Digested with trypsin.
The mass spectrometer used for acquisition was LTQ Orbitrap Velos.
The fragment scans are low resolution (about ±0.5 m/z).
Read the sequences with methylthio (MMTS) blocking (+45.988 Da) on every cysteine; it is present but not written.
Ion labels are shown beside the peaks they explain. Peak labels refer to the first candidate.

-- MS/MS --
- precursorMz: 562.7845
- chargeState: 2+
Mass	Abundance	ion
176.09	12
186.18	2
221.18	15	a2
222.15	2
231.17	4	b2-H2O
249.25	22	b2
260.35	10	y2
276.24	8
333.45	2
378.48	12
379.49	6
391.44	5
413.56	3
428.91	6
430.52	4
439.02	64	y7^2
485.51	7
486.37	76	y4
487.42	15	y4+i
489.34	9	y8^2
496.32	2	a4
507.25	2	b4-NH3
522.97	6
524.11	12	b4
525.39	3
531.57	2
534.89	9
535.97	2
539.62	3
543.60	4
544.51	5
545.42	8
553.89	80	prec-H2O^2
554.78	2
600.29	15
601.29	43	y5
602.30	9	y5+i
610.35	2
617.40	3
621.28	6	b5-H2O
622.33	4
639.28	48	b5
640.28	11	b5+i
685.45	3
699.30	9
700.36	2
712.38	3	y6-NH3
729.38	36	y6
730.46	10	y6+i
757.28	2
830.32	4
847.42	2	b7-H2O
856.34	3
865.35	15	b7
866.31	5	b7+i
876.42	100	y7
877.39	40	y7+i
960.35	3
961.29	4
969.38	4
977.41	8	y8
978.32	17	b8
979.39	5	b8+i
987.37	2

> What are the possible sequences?
FTFQDPEIK (prob. 0.99)